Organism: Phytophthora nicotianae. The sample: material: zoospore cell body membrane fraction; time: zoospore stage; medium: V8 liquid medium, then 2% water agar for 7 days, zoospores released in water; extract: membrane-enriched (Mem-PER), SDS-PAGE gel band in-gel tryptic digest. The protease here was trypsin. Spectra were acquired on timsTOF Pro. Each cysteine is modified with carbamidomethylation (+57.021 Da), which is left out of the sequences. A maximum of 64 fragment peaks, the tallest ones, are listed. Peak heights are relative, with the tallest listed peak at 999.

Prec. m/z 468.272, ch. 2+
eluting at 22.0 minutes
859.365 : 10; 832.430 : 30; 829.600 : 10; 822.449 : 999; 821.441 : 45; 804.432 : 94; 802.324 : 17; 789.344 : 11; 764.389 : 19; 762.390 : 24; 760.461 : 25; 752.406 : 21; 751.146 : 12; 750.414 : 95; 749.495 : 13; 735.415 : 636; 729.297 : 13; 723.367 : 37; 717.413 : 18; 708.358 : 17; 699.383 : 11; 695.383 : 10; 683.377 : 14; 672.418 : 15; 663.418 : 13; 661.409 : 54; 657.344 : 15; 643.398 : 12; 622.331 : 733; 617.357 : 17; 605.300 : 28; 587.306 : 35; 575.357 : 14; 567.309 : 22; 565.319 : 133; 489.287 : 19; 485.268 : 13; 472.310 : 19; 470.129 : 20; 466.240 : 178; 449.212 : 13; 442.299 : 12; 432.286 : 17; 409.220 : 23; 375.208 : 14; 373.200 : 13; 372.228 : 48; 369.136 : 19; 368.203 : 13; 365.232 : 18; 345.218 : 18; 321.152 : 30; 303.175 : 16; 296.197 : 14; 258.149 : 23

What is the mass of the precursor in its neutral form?
Take the m/z, subtract 1.00728, multiply what remains by 2, and you get 934.529 Da.

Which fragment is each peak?
409.220 y3 +AYR; 466.240 y4 +G; 622.331 y6 +GV; 735.415 y7 +L; 822.449 y8 +S; 321.152 y2-NH3; 449.212 y4-NH3; 605.300 y6-NH3; 804.432 y8-H2O; 296.197 b3-H2O

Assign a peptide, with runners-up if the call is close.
{"ISLGVGAYR": "99%"}

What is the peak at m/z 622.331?
The peak at m/z 622.331 is y6: the last 6 residues (GVGAYR), charge 1+.

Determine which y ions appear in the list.
y3, y4, y6, y7 and y8.